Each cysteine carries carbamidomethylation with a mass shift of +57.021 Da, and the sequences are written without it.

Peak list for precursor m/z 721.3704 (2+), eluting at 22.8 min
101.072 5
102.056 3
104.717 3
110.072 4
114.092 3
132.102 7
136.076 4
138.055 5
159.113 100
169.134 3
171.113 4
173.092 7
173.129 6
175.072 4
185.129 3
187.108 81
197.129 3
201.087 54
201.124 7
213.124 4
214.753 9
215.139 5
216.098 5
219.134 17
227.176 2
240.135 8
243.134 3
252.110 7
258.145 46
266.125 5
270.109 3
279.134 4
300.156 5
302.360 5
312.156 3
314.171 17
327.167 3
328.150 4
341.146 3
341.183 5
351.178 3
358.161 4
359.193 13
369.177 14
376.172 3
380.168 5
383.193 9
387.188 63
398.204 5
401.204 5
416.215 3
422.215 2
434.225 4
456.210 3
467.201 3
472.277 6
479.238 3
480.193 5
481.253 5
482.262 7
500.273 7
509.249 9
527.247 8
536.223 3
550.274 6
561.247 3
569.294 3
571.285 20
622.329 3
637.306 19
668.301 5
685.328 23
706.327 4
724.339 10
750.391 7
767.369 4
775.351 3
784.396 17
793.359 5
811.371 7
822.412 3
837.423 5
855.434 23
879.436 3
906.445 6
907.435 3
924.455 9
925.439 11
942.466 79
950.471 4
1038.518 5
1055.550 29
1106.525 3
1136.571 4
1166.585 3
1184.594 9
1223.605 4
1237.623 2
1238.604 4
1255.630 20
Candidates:
1. SVAEISAVNHQSSL (99%)
Modifications: none; Molecular formula: C60H100N18O23; Theoretical neutral mass: 1440.7209 Da; Precursor mass error: +3.7 ppm; Intensity explained: 79%; Bonds covered: 12 of 13
What each peak is:
mz,ion
132.102,y1
219.134,y2
434.225,y4
571.285,y5
685.328,y6
784.396,y7
855.434,y8
942.466,y9
1055.550,y10
1184.594,y11
1255.630,y12
187.108,b2
258.145,b3
387.188,b4
500.273,b5
1136.571,b11
1223.605,b12
114.092,y1-H2O
201.124,y2-H2O
416.215,y4-H2O
668.301,y6-NH3
767.369,y7-NH3
837.423,y8-H2O
924.455,y9-H2O
925.439,y9-NH3
1038.518,y10-NH3
1166.585,y11-H2O
1237.623,y12-H2O
1238.604,y12-NH3
240.135,b3-H2O
369.177,b4-H2O
482.262,b5-H2O
569.294,b6-H2O
159.113,a2
359.193,a4
472.277,a5
171.113,internal-VA
173.092,internal-AE-CO
175.072,internal-SS
201.087,internal-AE
215.139,internal-EI-CO
216.098,internal-QS
243.134,internal-EI
252.110,internal-NH
266.125,internal-HQ
300.156,internal-VAE
314.171,internal-AEI
351.178,internal-VNH
380.168,internal-NHQ
401.204,internal-AEIS
422.215,internal-AVNH
467.201,internal-NHQS
479.238,internal-VNHQ
101.072,imm(Q)
102.056,imm(E)
110.072,imm(H)

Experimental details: The sample comes from Legionella pneumophila. The study asks how transmembrane-domain effectors of Legionella pneumophila are secreted by the type IVb (Dot/Icm) secretion system. Bacterial crude membranes were separated on a sucrose density gradient into 12 fractions, and fractions were analysed by in-gel digestion and LC-MS/MS to profile effector localisation. Some inner membrane samples were urea-extracted before analysis. The enzyme used for digestion was trypsin. Note that the data were acquired on Q Exactive with HCD fragmentation.